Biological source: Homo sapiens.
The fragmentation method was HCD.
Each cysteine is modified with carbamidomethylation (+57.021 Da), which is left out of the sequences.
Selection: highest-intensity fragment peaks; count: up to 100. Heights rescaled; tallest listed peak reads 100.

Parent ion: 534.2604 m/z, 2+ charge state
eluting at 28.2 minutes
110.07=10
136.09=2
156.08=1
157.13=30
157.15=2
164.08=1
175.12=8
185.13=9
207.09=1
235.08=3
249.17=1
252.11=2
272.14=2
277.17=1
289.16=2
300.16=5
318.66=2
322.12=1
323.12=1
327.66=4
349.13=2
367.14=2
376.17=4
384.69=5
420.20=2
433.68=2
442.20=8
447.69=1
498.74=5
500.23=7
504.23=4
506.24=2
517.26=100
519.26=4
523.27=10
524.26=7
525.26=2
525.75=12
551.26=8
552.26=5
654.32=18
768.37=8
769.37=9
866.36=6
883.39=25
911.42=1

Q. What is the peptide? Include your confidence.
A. AIDNHPMNR, 99%

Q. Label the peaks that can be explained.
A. y4 517.26; a2 157.13; y7 883.39; y5 654.32; p-NH3++ 525.75; a5 523.27; imm(H) 110.07; b2 185.13; b5 551.26; y7++ 442.20; y1 175.12; y6 768.37; y4-NH3 500.23; y7-NH3 866.36; y8++ 498.74; b3 300.16; y6++ 384.69; y5++ 327.66; y6-NH3++ 376.17; y3 420.20; y7-NH3++ 433.68; internal DNH 367.14; y2-NH3 272.14; internal NH 252.11; y2 289.16; p-H2O++ 525.26